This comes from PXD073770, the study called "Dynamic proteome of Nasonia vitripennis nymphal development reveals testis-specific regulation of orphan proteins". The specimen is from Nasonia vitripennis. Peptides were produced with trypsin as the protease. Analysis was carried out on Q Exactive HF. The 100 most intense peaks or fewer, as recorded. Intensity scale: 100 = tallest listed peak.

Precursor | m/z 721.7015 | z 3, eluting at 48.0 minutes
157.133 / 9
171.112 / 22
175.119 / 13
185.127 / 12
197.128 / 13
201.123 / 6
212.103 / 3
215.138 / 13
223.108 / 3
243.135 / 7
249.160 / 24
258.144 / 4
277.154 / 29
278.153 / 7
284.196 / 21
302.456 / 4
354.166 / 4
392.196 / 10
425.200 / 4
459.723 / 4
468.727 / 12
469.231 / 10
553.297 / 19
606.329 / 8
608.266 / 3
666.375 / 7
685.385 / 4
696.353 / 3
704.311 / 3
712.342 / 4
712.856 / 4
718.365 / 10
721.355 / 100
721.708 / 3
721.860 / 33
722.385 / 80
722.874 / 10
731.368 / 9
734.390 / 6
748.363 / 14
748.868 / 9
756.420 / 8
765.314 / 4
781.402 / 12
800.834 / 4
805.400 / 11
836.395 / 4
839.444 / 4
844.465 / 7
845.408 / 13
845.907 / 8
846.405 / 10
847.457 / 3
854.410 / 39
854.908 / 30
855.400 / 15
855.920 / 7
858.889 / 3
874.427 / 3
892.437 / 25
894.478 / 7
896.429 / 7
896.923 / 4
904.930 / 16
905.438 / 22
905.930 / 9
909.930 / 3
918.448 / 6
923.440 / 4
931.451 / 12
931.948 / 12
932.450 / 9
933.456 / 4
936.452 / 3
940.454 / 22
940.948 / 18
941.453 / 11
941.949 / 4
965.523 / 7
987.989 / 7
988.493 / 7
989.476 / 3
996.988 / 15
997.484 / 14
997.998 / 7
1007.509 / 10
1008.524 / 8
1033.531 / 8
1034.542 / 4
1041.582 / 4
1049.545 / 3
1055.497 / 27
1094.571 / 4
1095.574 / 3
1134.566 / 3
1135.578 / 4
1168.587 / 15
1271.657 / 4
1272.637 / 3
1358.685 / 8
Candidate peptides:
1) GILATPDHSHTGELQTLNMK, 99%
Mods: none
Chemical formula: C92H151N27O31S
Error: +1.7 ppm
Protein match: Isocitrate dehydrogenase [NAD] subunit, mitochondrial (A0A7M7QYD1)
Neutral mass: 2162.083 Da
Stretches of unproven order: G1-I2, P6-D7, G12-E13, T16-L17, M19-K20
Explained peaks: y2 278.153; y3 392.196; y5 606.329; y6 734.390; y7 847.457; y9 1033.531; y10 1134.566; y11 1271.657; y12 1358.685; y13²⁺ 748.363; y15²⁺ 854.410; y16²⁺ 904.930; y17²⁺ 940.454; y18²⁺ 996.988; b2 171.112; b3 284.196; b9 892.437; y15-H2O²⁺ 845.408; y16-NH3²⁺ 896.429; y17-H2O²⁺ 931.451; y18-H2O²⁺ 987.989; b9-H2O 874.427; y13²⁺ isotope 748.868; y15-H2O²⁺ isotope 845.907; y15-H2O²⁺ 2nd isotope 846.405; y15²⁺ isotope 854.908; y16-NH3²⁺ isotope 896.923; y16²⁺ isotope 905.438; y17-H2O²⁺ isotope 931.948; y17-H2O²⁺ 2nd isotope 932.450; y17²⁺ isotope 940.948; y17²⁺ 2nd isotope 941.453; y17²⁺ 3rd isotope 941.949; y18-H2O²⁺ isotope 988.493; y18²⁺ isotope 997.484; y9 isotope 1034.542; y10 isotope 1135.578